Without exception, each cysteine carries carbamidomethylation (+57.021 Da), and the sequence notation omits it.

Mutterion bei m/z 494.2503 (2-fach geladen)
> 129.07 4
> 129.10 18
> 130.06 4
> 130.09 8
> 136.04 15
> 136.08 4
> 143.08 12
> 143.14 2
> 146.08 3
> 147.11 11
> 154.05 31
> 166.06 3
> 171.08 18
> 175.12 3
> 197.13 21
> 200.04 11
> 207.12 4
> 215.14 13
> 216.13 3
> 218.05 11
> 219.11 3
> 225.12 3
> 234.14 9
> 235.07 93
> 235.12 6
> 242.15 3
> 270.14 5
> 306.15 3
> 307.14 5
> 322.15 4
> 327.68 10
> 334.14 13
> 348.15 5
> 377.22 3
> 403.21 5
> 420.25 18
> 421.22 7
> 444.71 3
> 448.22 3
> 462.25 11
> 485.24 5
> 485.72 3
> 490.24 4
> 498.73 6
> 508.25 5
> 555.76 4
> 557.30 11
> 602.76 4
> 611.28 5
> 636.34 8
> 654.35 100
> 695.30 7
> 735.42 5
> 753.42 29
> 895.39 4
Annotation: 147.11 = y1 +K | 234.14 = y2 +S | 420.25 = y4 +SV | 557.30 = y5 +H | 654.35 = y6 +P | 327.68 = y6²⁺ | 753.42 = y7 +V | 377.22 = y7²⁺ | 235.07 = b2 +SM[Oxidation] | 334.14 = b3 +V | 129.10 = y1-H2O | 130.09 = y1-NH3 | 216.13 = y2-H2O | 636.34 = y6-H2O | 735.42 = y7-H2O | 171.08 = b2-CH4SO | 270.14 = b3-CH4SO | 306.15 = a3 | 462.25 = precursor-CH4SO²⁺ | 197.13 = int(VP) | 207.12 = int(PH-CO) | 235.12 = int(PH) | 322.15 = int(PHS) | 508.25 = int(PHSVS)
Call: SM[Oxidation]VPHSVSK
Confidence: 99%
Close rivals: none
Calculated mass: 986.4855 Da
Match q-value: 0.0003
Measured neutral mass: 986.486 Da
Order taken from the database: S1-M2, S6-V7

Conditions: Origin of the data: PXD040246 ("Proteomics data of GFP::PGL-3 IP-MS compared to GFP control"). This sample is of Caenorhabditis elegans origin. Digestion: trypsin. The peptide ions were fragmented by HCD; the mass spectrometer was Orbitrap Exploris 480.